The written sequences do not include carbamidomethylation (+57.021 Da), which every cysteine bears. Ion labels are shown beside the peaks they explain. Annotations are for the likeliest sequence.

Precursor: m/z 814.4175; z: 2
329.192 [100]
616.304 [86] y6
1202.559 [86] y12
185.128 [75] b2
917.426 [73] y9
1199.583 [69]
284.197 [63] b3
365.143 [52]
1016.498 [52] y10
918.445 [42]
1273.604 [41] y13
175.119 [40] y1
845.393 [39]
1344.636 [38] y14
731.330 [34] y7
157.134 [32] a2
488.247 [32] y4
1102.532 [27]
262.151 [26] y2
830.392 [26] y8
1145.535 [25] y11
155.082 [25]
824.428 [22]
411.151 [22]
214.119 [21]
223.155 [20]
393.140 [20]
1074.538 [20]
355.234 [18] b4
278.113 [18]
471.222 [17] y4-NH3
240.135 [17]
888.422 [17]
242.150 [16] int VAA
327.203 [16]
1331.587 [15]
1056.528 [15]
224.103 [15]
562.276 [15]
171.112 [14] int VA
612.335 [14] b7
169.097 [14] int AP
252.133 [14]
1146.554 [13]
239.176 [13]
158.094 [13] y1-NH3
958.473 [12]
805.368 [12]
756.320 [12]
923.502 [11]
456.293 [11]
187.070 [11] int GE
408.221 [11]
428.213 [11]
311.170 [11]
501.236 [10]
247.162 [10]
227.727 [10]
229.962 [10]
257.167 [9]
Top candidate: ALVAAGEVSVDGAPESR
Confidence: 0.99
Theoretical neutral mass: 1626.8213 Da
Precursor mass error: -0.5 ppm
Intensity explained: 52%
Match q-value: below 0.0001
From protein: RNA-binding protein (ybcJ, Q1LQ73)
Taxon: Cupriavidus metallidurans

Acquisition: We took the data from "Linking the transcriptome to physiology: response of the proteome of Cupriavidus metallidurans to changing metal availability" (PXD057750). The sample analysed here came from Cupriavidus metallidurans CH34. Experimental condition: medium: Tris-buffered mineral salt medium with sodium gluconate. For digestion, trypsin was used. How were the spectra acquired? On Orbitrap Exploris 480, using HCD.